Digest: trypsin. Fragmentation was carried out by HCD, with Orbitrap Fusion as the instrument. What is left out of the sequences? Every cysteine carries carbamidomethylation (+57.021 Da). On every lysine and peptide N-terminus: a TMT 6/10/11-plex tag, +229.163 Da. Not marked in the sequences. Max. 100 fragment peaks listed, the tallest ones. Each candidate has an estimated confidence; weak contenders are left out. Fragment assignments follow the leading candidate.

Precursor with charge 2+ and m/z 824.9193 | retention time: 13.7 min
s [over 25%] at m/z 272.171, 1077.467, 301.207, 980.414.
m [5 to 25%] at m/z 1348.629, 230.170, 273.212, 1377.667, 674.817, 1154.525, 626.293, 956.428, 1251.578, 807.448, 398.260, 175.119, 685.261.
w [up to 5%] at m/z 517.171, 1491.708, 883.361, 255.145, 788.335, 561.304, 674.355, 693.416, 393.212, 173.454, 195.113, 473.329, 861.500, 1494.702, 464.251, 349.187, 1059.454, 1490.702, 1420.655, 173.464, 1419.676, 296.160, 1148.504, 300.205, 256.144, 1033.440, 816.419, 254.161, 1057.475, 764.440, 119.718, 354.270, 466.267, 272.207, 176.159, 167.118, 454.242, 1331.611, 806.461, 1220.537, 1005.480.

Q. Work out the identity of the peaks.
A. 175.119 y1 +R | 272.171 y2 +P | 788.335 y7 | 956.428 y9 +PA | 1057.475 y10 +T | 1154.525 y11 +P | 1251.578 y12 +P | 626.293 y12++ | 1348.629 y13 +P | 674.817 y13++ | 301.207 b1 +A | 398.260 b2 +P | 693.416 b5 +PPT | 861.500 b7 +PA | 1377.667 b12 | 254.161 y2-H2O | 255.145 y2-NH3 | 1331.611 y13-NH3 | 273.212 a1 | 167.118 int(PP-CO) | 195.113 int(PP) | 296.160 int(PPT) | 393.212 int(PPPT) | 464.251 int(PPTPA) | 517.171 int(PSGCD) | 561.304 int(PPPTPA) | 230.170 cleaved tag

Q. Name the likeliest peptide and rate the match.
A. APPPTPAPSGCDPR, probability 99%

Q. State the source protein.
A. Protein phosphatase 1 regulatory subunit 3D (PPP1R3D, O95685), residues 50 to 63.

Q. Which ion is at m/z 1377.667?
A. m/z 1377.667 is b12: the first 12 residues (APPPTPAPSGCD), charge 1+.